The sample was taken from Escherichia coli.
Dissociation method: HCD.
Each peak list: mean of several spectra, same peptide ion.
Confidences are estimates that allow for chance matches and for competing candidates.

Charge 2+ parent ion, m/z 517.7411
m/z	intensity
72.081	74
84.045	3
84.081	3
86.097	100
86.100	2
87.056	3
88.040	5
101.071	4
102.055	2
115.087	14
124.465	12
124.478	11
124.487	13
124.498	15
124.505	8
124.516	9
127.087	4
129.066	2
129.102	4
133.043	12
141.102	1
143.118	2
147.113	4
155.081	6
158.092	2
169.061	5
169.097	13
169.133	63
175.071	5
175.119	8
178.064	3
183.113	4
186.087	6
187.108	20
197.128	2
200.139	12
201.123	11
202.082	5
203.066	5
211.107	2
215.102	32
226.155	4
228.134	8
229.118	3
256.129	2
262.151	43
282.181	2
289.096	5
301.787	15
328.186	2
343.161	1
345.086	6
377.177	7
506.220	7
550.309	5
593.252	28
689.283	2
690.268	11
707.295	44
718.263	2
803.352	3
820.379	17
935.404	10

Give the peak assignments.
72.081 immonium V, 84.045 immonium E-H2O, 86.097 immonium L/I, 87.056 immonium N, 88.040 immonium D, 102.055 immonium E, 158.092 y_1-NH3, 175.071 internal DS-CO, 175.119 y_1, 187.108 a_2, 200.139 internal IN-CO, 201.123 internal DI-CO, 202.082 internal NS, 203.066 internal DS, 215.102 b_2, 228.134 internal IN, 229.118 internal DI, 262.151 y_2, 328.186 b_3, 343.161 internal DIN, 377.177 y_3, 506.220 y_4, 593.252 y_5, 689.283 y_6-H2O, 690.268 y_6-NH3, 707.295 y_6, 803.352 y_7-NH3, 820.379 y_7, 935.404 y_8

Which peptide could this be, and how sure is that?
* VDINSEDSR, 99%

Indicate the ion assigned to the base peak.
The signal at m/z 86.097 corresponds to immonium L/I, namely the immonium ion of leucine or isoleucine.

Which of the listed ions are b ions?
b2 and b3.

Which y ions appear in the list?
y1, y2, y3, y4, y5, y6, y7 and y8.

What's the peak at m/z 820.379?
It is y_7 at m/z 820.379: the last 7 residues (INSEDSR), charge 1+.